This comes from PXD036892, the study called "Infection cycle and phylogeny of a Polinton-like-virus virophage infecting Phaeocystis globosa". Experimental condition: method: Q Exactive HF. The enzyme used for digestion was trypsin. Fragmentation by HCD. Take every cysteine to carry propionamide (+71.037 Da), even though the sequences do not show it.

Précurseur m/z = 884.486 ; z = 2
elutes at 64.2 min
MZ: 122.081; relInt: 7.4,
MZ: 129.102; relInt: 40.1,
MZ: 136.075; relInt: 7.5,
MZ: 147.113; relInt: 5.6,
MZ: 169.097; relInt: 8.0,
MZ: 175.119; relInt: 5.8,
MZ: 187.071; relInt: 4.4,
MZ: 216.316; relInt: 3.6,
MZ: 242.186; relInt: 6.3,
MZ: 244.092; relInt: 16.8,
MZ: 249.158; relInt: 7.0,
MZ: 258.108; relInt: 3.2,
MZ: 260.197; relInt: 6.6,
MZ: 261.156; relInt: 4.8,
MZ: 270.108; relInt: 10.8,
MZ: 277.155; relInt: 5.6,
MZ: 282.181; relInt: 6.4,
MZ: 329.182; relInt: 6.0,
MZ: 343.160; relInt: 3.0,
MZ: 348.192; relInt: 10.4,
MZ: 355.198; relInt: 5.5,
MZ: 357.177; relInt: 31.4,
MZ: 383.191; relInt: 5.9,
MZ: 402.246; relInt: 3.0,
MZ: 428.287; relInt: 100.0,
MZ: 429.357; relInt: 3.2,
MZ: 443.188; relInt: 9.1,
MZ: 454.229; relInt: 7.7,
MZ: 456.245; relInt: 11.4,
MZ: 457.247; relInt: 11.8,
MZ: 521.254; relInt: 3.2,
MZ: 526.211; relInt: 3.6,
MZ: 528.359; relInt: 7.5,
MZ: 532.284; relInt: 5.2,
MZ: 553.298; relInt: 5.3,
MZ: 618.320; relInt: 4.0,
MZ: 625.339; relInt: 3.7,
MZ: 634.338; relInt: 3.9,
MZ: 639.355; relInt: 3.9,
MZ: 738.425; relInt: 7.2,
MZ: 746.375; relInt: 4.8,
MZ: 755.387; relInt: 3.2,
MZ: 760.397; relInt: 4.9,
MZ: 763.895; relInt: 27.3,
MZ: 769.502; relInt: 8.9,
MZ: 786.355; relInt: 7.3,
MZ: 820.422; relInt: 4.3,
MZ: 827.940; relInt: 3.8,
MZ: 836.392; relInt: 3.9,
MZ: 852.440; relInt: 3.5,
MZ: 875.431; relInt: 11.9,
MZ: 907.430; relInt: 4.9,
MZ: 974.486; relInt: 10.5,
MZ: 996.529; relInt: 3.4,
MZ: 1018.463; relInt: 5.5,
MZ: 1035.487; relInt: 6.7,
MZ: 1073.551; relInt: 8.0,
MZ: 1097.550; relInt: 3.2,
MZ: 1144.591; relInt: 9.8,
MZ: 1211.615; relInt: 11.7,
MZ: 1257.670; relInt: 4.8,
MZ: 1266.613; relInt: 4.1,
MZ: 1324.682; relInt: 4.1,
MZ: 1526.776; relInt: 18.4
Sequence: IKPGDIAVVDIDRDNK - 0.99
Calculated monoisotopic mass: 1766.9527 Da
Explained intensity: 39%
Bond coverage: 11 of 15
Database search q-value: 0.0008
Protein match: Clp protease ATP binding subunit (clpC, A0A891ZQP2)
Observed mass: 1766.957 Da
Order not shown by the fragments: P3-D5, I11-D12, R13-D14
Ion assignments:
129.102  y1-H2O
147.113  y1
242.186  b2
261.156  y2
270.108  int(PGD)
357.177  int(GDIA)
383.191  int(PGDI)
454.229  int(PGDIA)
532.284  y4
553.298  int(PGDIAV)
755.387  y14-NH3++
760.397  y6
763.895  y14++
827.940  y15++
875.431  y7
974.486  y8
1073.551  y9
1144.591  y10
1257.670  y11
1526.776  y14